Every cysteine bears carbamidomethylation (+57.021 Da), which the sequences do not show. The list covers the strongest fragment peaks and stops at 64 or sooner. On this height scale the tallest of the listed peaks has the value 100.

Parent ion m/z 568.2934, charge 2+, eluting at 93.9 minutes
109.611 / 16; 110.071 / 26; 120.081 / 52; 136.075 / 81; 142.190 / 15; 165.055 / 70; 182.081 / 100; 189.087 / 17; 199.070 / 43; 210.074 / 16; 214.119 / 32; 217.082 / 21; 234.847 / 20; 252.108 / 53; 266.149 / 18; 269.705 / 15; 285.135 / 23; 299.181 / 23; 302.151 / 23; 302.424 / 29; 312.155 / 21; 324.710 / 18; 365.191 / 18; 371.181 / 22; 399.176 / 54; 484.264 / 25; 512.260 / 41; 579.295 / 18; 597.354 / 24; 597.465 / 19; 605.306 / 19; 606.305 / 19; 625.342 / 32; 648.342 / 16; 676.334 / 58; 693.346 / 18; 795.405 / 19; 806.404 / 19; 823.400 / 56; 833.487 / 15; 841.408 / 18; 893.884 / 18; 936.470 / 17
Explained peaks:
mz,ion
182.081,y1 +Y
579.295,y4 +HFL
693.346,y5 +N
806.404,y6 +L
217.082,b2 +ES
841.408,b7
199.070,b2-H2O
312.155,b3-H2O
676.334,b6-H2O
823.400,b7-H2O
189.087,a2
252.108,int(NH)
285.135,int(HF)
365.191,int(LNH)
399.176,int(NHF)
512.260,int(LNHF)
110.071,immonium H
120.081,immonium F
136.075,immonium Y
Call: ESLLNHFLY (confidence 99%)
Modifications: none; Molecular formula: C54H78N12O15; Mass error: +1.1 ppm; Intensity explained: 58%; Bonds covered: 6 of 8; Protein match: Afamin (AFM, P43652); Position in protein: 156-164; Precursor neutral mass: 1134.572 Da; Termini: one end was not made by the enzyme

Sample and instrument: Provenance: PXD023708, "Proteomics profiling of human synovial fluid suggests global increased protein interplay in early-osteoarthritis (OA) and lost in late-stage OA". Derived from Homo sapiens. Conditions of this sample: material: synovial fluid; clinical group: knee osteoarthritis. Digestion was done with trypsin. Instrument and fragmentation method: Q Exactive HF-X, HCD.